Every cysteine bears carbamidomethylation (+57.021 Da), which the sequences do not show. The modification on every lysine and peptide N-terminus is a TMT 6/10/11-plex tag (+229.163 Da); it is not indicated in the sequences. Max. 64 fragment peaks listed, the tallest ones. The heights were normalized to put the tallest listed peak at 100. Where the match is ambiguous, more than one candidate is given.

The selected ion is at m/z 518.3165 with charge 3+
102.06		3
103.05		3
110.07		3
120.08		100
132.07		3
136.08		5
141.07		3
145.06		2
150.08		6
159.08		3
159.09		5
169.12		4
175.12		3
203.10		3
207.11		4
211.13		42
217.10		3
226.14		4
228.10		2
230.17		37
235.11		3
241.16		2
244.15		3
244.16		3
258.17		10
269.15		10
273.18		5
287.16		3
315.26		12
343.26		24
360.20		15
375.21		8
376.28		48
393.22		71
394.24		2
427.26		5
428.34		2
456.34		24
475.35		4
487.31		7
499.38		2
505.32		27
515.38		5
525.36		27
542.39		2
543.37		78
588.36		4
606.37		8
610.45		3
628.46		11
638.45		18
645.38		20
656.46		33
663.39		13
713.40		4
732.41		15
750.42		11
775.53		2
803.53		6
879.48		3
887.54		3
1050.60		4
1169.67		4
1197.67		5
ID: IISIFSGTEK
ID confidence: firm
Formula: C66[13C]8H123N13[15N]2O20
Theoretical neutral mass: 1551.9278 Da
Mass error: -0.1 ppm
Bonds covered: 9 of 9
From protein: Serine/threonine-protein kinase PAK 2 (PAK2, Q13177)
Residues: 53-62
Taxon: Homo sapiens
Assignments: {"y1": 376.28, "y2": 505.32, "y3": 606.37, "y4": 663.39, "y5": 750.42, "b1": 343.26, "b2": 456.34, "b3": 543.37, "b4": 656.46, "b5": 803.53, "y2-H2O": 487.31, "y2-H2O^2": 244.16, "y3-H2O": 588.36, "y4-H2O": 645.38, "y5-H2O": 732.41, "y6-H2O": 879.48, "b3-H2O": 525.36, "b4-H2O": 638.45, "a1": 315.26, "a2": 428.34, "a3": 515.38, "a4": 628.46, "a5": 775.53, "int. GT-H2O": 141.07, "int. SG": 145.06, "int. GT": 159.08, "int. FS-CO": 207.11, "int. FS-H2O": 217.10, "int. FS": 235.11, "immonium E": 102.06, "immonium F": 120.08, "intact tag": 230.17}

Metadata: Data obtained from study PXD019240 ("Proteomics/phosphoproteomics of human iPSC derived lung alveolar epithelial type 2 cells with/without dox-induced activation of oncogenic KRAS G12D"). The sample analysed here came from Homo sapiens. The sample: strain: iPSC line with NKX2-1 GFP and SFTPC tdTomato reporters; material: iPSC-derived alveolar epithelial type 2 cells; genotype: doxycycline-inducible KRAS G12D in AAVS1; extract: whole proteome; tmt mix: doxycycline vs vehicle. Enzymatic digestion was performed using trypsin. Instrument of acquisition: Q Exactive HF-X. Note that fragments of known charge are reported as if singly charged.